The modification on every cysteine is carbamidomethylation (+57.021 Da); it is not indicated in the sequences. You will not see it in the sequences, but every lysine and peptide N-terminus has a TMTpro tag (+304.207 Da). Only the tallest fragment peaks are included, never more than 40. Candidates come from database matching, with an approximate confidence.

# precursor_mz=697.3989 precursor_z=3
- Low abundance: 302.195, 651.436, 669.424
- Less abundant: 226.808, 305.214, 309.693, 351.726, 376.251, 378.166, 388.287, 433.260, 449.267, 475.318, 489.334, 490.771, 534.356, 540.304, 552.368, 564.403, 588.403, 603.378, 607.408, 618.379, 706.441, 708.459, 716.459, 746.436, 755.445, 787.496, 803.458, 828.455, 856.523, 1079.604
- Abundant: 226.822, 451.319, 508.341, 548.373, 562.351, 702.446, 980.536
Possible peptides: {"GLQVYDVMATTVGK": "99%"}
Monoisotopic mass: 2089.1739 Da; Mass error: +0.5 ppm; Intensity explained: 34%; Organism: Bdellovibrio bacteriovorus; Precursor neutral mass: 2089.175 Da; Order not shown by the fragments: G1-L2, Y5-D6, M8-T10
Peak assignments: 305.214 intact tag, 378.166 internal VYD, 451.319 y1, 475.318 b2, 508.341 y2, 603.378 b3, 607.408 y3, 702.446 b4, 708.459 y4, 980.536 b6, 1079.604 b7

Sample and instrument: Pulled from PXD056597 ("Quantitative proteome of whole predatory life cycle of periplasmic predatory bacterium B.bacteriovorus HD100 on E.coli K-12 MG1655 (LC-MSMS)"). The sample was sourced from Bdellovibrio bacteriovorus HD100. Recorded for this sample: strain: HD100 and K-12 MG1655; material: cell pellet; genotype: wild type; medium: Ca/HEPES buffer. The sample was digested using trypsin. Acquired on Orbitrap Fusion Lumos.